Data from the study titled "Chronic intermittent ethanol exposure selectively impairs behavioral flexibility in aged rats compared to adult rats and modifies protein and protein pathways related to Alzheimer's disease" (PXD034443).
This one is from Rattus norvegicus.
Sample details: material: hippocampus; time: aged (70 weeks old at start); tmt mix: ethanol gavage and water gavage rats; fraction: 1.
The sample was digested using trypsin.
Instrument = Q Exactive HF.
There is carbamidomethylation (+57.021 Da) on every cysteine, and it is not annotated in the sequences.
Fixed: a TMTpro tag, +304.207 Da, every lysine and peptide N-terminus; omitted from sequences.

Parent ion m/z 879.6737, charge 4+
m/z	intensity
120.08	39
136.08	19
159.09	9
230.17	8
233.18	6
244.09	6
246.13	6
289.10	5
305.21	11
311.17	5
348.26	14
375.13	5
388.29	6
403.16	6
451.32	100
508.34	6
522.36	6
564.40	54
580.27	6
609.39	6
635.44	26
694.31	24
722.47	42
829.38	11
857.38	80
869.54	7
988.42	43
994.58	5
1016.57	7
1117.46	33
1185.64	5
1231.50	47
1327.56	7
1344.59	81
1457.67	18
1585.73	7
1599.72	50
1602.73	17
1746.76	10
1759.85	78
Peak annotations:
120.08 → immonium F
136.08 → immonium Y
244.09 → int. EN
289.10 → int. QC
305.21 → intact tag
375.13 → int. MEN
403.16 → int. CIE
451.32 → y1+
564.40 → y2+
580.27 → b2+
635.44 → y3+
694.31 → b3+
722.47 → y4+
829.38 → a4+
857.38 → b4+
869.54 → y5+
988.42 → b5+
1117.46 → b6+
1185.64 → y9+
1231.50 → b7+
1327.56 → b8-NH3+
1344.59 → b8+
1457.67 → b9+
1585.73 → b10+
Plausible peptides: {"CDNYMENLLQCIEASGGASDGGFSAIK": "99%"}
Modifications: only the fixed ones
Monoisotopic mass: 3514.6664 Da
Precursor mass error: -0.2 ppm
Share of listed intensity explained: 74%
Cleavages seen: 15 of 26
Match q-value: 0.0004
From protein: Proline dehydrogenase (Prodh, F1MAR6)
Protein's organism: Rattus norvegicus
Precursor neutral mass: 3514.666 Da
Stretches of unproven order: C1-D2, C11-A18, S19-G22